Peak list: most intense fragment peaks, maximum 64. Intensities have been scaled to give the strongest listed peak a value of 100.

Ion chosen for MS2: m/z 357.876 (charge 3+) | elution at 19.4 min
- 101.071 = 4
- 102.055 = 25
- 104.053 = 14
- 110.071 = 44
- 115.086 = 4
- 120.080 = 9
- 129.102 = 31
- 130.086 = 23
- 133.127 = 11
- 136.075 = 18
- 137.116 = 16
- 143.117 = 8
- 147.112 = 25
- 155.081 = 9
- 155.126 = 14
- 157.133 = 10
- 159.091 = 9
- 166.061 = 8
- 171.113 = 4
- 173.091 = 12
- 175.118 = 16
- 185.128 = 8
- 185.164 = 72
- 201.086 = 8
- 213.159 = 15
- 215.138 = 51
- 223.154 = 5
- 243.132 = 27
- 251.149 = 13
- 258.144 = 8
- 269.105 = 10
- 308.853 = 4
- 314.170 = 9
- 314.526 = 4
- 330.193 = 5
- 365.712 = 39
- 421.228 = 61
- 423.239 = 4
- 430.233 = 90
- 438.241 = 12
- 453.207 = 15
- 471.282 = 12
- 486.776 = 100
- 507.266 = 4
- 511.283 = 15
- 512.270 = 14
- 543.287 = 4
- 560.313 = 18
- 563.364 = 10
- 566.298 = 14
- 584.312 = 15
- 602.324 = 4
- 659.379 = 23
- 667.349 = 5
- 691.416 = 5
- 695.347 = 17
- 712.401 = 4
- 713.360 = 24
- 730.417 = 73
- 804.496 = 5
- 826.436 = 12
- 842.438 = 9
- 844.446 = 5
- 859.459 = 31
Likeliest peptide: VLEAVRQEK (99%)
Elemental formula: C46H82N14O15; Explained intensity: 65%; Backbone bonds with an ion: 6 of 8; Species: Homo sapiens; Observed mass: 1070.606 Da
Peak identities:
- 101.071 = 4 <Imm-Q>
- 102.055 = 25 <Imm-E>
- 104.053 = 14 <unassigned>
- 110.071 = 44 <unassigned>
- 115.086 = 4 <unassigned>
- 120.080 = 9 <unassigned>
- 129.102 = 31 <y1-18>
- 130.086 = 23 <y1-17>
- 133.127 = 11 <unassigned>
- 136.075 = 18 <unassigned>
- 137.116 = 16 <unassigned>
- 143.117 = 8 <internal AV-28>
- 147.112 = 25 <y1>
- 155.081 = 9 <unassigned>
- 155.126 = 14 <unassigned>
- 157.133 = 10 <unassigned>
- 159.091 = 9 <unassigned>
- 166.061 = 8 <unassigned>
- 171.113 = 4 <internal AV>
- 173.091 = 12 <internal EA-28>
- 175.118 = 16 <unassigned>
- 185.128 = 8 <unassigned>
- 185.164 = 72 <a2>
- 201.086 = 8 <internal EA>
- 213.159 = 15 <b2>
- 215.138 = 51 <internal LE-28>
- 223.154 = 5 <unassigned>
- 243.132 = 27 <internal LE>
- 251.149 = 13 <unassigned>
- 258.144 = 8 <y2-18>
- 269.105 = 10 <unassigned>
- 308.853 = 4 <unassigned>
- 314.170 = 9 <internal LEA>
- 314.526 = 4 <unassigned>
- 330.193 = 5 <y5^2>
- 365.712 = 39 <y6^2>
- 421.228 = 61 <y7-18^2>
- 423.239 = 4 <unassigned>
- 430.233 = 90 <y7^2>
- 438.241 = 12 <unassigned>
- 453.207 = 15 <unassigned>
- 471.282 = 12 <unassigned>
- 486.776 = 100 <y8^2>
- 507.266 = 4 <unassigned>
- 511.283 = 15 <unassigned>
- 512.270 = 14 <unassigned>
- 543.287 = 4 <y4-17>
- 560.313 = 18 <y4>
- 563.364 = 10 <unassigned>
- 566.298 = 14 <unassigned>
- 584.312 = 15 <unassigned>
- 602.324 = 4 <unassigned>
- 659.379 = 23 <y5>
- 667.349 = 5 <unassigned>
- 691.416 = 5 <unassigned>
- 695.347 = 17 <unassigned>
- 712.401 = 4 <y6-18>
- 713.360 = 24 <unassigned>
- 730.417 = 73 <y6>
- 804.496 = 5 <unassigned>
- 826.436 = 12 <unassigned>
- 842.438 = 9 <y7-17>
- 844.446 = 5 <unassigned>
- 859.459 = 31 <y7>

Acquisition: Material from Homo sapiens was analysed. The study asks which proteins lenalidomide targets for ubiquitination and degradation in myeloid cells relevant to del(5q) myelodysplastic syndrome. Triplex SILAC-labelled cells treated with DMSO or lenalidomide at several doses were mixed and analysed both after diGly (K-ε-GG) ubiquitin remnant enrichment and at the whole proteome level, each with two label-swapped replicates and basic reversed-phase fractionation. Sample details: extract: whole proteome; method: triplex SILAC (light/medium/heavy), basic reversed-phase fractionation, Q Exactive; silac mix: light lenalidomide 1 uM, medium lenalidomide 10 uM, heavy DMSO; fraction: 20. Enzyme: trypsin. Peptide fragmentation: HCD.